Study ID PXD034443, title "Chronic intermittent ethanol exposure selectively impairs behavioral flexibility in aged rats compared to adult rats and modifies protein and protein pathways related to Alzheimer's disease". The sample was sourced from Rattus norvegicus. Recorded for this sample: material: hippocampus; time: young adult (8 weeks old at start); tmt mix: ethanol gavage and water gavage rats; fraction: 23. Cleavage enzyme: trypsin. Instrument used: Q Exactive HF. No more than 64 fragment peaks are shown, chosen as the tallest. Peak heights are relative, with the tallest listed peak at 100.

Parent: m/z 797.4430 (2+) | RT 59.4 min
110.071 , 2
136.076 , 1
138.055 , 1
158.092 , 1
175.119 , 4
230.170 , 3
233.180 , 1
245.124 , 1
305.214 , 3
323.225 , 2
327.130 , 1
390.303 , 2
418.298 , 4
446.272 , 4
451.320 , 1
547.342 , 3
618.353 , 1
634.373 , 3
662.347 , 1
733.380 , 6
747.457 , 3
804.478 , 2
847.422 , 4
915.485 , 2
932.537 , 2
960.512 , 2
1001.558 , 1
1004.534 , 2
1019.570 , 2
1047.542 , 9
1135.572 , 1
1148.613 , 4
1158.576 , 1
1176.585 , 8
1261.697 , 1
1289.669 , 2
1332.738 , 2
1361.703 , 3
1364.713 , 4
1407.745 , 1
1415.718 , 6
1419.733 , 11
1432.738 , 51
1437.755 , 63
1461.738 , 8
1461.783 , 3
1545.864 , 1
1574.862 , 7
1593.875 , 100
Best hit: (tmtpro)-LESLGQSELASR
Match confidence: 99%
PTMs: a TMTpro tag on the N-terminus | Formula: C61[13C]7H117N17[15N]2O24 | Calculated mass: 1592.8694 Da | From protein: Maspardin (Spg21, Q5XIC4) | Order not fixed by the main ion series: none
Marked peaks:
158.092,y1-NH3
175.119,y1
245.124,y2-NH3
305.214,intact tag
390.303,a1
418.298,b1
446.272,y4
547.342,b2
634.373,b3
662.347,y6
747.457,b4
804.478,b5
847.422,y8
932.537,b6
960.512,y9
1001.558,b7-H2O
1019.570,b7
1047.542,y10
1148.613,b8
1158.576,y11-H2O
1176.585,y11
1261.697,b9
1332.738,b10
1593.875,parent